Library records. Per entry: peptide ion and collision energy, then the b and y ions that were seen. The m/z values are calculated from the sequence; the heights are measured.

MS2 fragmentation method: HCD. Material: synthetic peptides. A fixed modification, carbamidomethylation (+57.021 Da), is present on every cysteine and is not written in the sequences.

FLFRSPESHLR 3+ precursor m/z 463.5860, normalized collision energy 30
175.119 59 y1
213.135 27 y3^2
256.651 49 y4^2
261.160 38 b2
282.668 2 b4^2
288.203 33 y2
369.698 11 y6^2
408.228 3 b3
413.214 3 y7^2
425.262 35 y3
482.748 10 b8^2
491.265 42 y8^2
512.294 98 y4
564.799 999 y9^2
621.341 537 y10^2
641.337 20 y5
651.361 18 b5
738.389 35 y6
825.421 41 y7
877.457 32 b7
964.489 12 b8

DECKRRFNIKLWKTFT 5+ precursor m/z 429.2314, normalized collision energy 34
120.066 999 y1
245.077 56 b2
267.105 33 b4^2
267.134 50 y2
331.496 125 b7^3
368.182 11 y3
369.510 16 b8^3
398.224 68 y6^2
423.206 38 b6^2
433.248 13 y10^3
449.903 50 b10^3
462.271 76 y7^2
485.282 40 y11^3
487.598 36 b11^3
496.740 90 b7^2
549.624 15 b12^3
553.762 117 b8^2
592.323 89 b13^3
610.304 52 b9^2
626.005 21 b14^3
674.351 99 b10^2
676.372 18 y15^3
682.356 43 y5
730.893 30 b11^2
823.933 31 b12^2

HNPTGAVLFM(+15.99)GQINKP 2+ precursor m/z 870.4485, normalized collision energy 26
116.071 24 y1
244.166 36 y2
252.109 999 b2
358.208 42 y3
450.210 34 b4
471.293 25 y4
507.231 22 b5
542.766 33 b10^2
578.268 69 b6
635.306 47 b12^2
656.373 36 y6
677.337 165 b7
691.848 47 b13^2
748.869 22 b14^2
790.421 153 b8
801.919 56 y15^2
812.917 39 b15^2
937.489 95 b9
950.476 49 y8
1063.560 70 y9
1084.524 71 b10
1162.629 21 y10
1233.666 24 y11
1269.604 78 b12
1290.688 43 y12
1382.688 122 b13
1391.735 24 y13
1488.788 465 y14
1496.731 67 b14
1602.831 31 y15

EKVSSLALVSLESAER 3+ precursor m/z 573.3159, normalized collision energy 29
175.119 110 y1
258.145 27 b2
296.140 5 y5^2
304.162 48 y2
352.682 38 y6^2
357.213 18 b3
358.203 27 b7^2
375.199 108 y3
396.198 29 y7^2
414.745 67 b8^2
444.245 11 b4
445.733 28 y8^2
462.231 384 y4
464.279 25 b9^2
502.275 9 y9^2
507.795 23 b10^2
531.277 15 b5
537.793 9 y10^2
591.273 699 y5
644.361 40 b6
672.374 9 b13^2
681.367 18 y13^2
704.357 301 y6
715.398 326 b7
730.901 7 y14^2
791.389 999 y7
828.483 315 b8
890.458 204 y8
927.551 47 b9
1003.542 26 y9
1014.583 33 b10
1074.579 11 y10
1361.727 17 y13

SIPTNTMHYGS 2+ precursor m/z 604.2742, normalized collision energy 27
106.050 19 y1
201.123 75 b2
326.135 12 y3
399.224 9 b4
463.194 45 y4
504.216 999 y9^2
551.753 17 b10^2
594.234 21 y5
695.282 32 y6
809.325 85 y7
910.372 78 y8
1007.425 303 y9

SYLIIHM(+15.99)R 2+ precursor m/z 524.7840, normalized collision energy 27
175.119 52 y1
251.103 951 b2
286.652 72 y4^2
322.154 111 y2
343.194 210 y5^2
364.187 810 b3
399.736 690 y6^2
459.213 508 y3
477.271 237 b4
481.268 149 y7^2
572.297 999 y4
590.355 49 b5
685.381 739 y5
727.414 49 b6
798.465 530 y6

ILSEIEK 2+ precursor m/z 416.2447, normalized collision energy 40
147.113 777 y1
227.175 201 b2
276.155 999 y2
389.239 620 y3
443.250 62 b4
518.282 118 y4
605.314 698 y5
718.398 255 y6

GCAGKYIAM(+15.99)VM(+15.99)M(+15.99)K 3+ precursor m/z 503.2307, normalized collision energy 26
147.113 52 y1
218.059 266 b2
289.096 51 b3
294.148 36 y2
344.147 15 y5^2
379.666 32 y6^2
411.202 34 b8^2
441.184 64 y3
474.213 12 b5
484.720 14 b9^2
540.252 91 y4
610.298 338 y10^2
637.276 103 b6
645.816 999 y11^2
687.287 96 y5
750.360 56 b7
758.325 174 y6
821.397 44 b8
871.409 60 y7
1034.472 72 y8

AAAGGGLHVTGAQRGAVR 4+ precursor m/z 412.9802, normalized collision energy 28
143.081 234 b2
175.119 40 y1
214.119 17 b3
379.225 4 y7^2
384.551 260 y11^3
402.246 27 y4
407.736 36 y8^2
422.246 15 y12^3
441.253 63 y13^3
458.260 233 y9^2
460.260 185 y14^3
479.267 762 y15^3
498.267 3 b7
502.946 999 y16^3
507.794 392 y10^2
526.625 110 y17^3
576.323 446 y11^2
632.865 43 y12^2
661.376 40 y13^2
689.887 77 y14^2
718.397 158 y15^2
753.916 9 y16^2
915.512 3 y9

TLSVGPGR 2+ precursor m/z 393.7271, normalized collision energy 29
175.119 83 y1
215.139 177 b2
232.140 3 y2
302.171 41 b3
329.193 57 y3
386.215 290 y4
485.283 150 y5
572.315 999 y6
685.399 23 y7